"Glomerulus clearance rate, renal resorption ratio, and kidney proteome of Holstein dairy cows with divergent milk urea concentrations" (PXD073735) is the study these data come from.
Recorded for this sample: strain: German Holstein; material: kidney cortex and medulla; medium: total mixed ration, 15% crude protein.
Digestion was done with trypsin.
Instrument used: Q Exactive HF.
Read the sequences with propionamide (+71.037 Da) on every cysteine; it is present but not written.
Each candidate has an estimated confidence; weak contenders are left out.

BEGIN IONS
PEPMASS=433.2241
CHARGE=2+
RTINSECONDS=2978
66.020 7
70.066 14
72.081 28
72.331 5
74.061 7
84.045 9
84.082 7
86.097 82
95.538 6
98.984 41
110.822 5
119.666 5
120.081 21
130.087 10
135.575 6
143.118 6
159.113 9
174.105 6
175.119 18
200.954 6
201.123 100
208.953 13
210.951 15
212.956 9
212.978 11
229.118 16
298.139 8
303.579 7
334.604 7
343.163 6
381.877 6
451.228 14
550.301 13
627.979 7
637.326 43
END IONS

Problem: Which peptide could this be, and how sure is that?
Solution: DLSVFER, probability 95%

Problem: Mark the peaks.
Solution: y1 +R 175.12, y3 +FE 451.23, y4 +V 550.30, y5 +S 637.33, b2 +DL 229.12, b3-H2O 298.14, a2 201.12, imm(V) 72.08, imm(E-H2O) 84.05, imm(L/I) 86.10, imm(F) 120.08

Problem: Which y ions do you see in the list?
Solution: y1, y3, y4 and y5.

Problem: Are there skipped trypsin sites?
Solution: Zero.